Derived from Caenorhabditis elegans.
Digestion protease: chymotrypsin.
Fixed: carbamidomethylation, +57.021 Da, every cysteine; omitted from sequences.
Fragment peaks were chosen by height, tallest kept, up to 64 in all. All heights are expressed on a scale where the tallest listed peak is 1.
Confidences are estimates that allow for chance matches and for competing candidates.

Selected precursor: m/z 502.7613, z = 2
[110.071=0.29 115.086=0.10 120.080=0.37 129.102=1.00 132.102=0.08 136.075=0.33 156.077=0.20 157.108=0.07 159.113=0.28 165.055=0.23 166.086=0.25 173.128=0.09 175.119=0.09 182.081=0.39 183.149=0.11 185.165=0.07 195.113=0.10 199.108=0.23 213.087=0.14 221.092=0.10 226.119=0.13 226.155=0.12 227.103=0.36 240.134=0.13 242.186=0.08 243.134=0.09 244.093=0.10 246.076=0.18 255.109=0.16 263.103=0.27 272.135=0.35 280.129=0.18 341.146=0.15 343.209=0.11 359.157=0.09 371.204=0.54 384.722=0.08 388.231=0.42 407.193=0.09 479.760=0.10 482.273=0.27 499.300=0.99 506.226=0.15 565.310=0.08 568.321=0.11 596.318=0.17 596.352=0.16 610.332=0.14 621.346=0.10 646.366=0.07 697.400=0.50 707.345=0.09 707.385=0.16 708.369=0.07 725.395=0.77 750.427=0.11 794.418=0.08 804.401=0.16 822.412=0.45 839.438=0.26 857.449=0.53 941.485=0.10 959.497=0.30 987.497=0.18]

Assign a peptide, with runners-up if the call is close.
- RDVKPENF | very high, 99%

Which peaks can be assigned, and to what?
y1 +F at 166.09 | y2 +N at 280.13 | y4 +PE at 506.23 | b2 +RD at 272.14 | b3 +V at 371.20 | b4 +K at 499.30 | b5 +P at 596.35 | b6 +E at 725.40 | b7 +N at 839.44 | y2-NH3 at 263.10 | b2-NH3 at 255.11 | b4-NH3 at 482.27 | b6-H2O at 707.39 | b6-NH3 at 708.37 | b7-NH3 at 822.41 | a3 at 343.21 | a6 at 697.40 | internal PEN at 341.15 | imm(F) at 120.08